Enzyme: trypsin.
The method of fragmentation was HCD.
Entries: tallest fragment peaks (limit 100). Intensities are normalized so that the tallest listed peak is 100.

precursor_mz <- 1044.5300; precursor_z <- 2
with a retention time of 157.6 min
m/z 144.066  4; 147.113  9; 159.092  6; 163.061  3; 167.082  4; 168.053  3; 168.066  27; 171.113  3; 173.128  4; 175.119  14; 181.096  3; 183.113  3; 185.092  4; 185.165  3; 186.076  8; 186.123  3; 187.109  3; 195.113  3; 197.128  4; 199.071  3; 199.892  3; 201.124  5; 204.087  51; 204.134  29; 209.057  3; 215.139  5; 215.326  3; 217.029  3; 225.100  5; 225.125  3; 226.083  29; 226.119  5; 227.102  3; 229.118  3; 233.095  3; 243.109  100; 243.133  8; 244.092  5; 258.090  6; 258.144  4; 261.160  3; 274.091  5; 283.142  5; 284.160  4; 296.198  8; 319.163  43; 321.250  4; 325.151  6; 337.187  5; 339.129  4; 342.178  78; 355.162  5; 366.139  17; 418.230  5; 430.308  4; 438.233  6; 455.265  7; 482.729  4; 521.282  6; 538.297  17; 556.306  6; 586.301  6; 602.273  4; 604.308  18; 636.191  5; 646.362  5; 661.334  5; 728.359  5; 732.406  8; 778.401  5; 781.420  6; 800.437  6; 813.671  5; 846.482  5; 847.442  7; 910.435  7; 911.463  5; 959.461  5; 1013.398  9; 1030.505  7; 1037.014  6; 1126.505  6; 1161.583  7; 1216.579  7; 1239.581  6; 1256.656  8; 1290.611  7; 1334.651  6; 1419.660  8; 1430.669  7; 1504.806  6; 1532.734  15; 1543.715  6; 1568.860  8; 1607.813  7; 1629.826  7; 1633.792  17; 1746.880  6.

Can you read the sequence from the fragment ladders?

Precursor (2+) at m/z 1044.5300: neutral mass 2087.045 Da.

Stepping through the y ions from the C-terminus, beginning from water plus a proton (19.018):
y1 147.113: +128.095 = K
y2 204.134: +57.021 = G
y3 319.163: +115.029 = possibly D
y4 418.230: +99.067 = V
y5 604.308: +186.078 = W
y6 732.406: +128.098 = K
y7 847.442: +115.036 = D
y9 1161.583: +314.141 = maybe Q + W; order not shown
y10 1290.611: +129.028 = E
y11 1419.660: +129.049 = E
y12 1532.734: +113.074 = L/I
y13 1633.792: +101.058 = T
y14 1746.880: +113.088 = L/I
Going from the last y ion to the whole peptide (MH+): 341.17 = an unresolved gap

b ions: N-terminus first, starting mass one proton (1.007):
b2 243.109: +242.102 = maybe N + Q; order not shown
b3 342.178: +99.069 = V
b4 455.265: +113.087 = L/I
b5 556.306: +101.041 = T

These steps get as far as {242.102}VLTLEE{314.141}DKWV{115.029}GK, leaving the gaps open. L stands for leucine or isoleucine, which have the same mass.

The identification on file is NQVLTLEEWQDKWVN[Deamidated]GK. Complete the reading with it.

242.102 = NQ (calculated 242.102)
314.141 = WQ (calculated 314.138)
115.029 = N[Deamidated] (calculated 115.027)
Total: 2087.032 Da calculated, 2087.045 Da from the precursor.

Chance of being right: 99%
Peak labels: {"147.113": "y_1", "159.092": "imm W", "186.123": "y_2-H2O", "187.109": "y_2-NH3", "197.128": "internal LT-H2O", "204.134": "y_2", "215.139": "internal LT", "225.100": "b_2-H2O", "225.125": "internal LE-H2O", "226.083": "b_2-NH3", "243.109": "b_2", "243.133": "internal LE", "244.092": "internal QD", "319.163": "y_3", "325.151": "b_3-NH3", "342.178": "b_3", "418.230": "y_4", "438.233": "b_4-NH3", "455.265": "b_4", "538.297": "b_5-H2O", "556.306": "b_5", "604.308": "y_5", "732.406": "y_6", "781.420": "b_7-NH3", "847.442": "y_7", "1161.583": "y_9", "1290.611": "y_10", "1419.660": "y_11", "1532.734": "y_12", "1633.792": "y_13", "1746.880": "y_14"}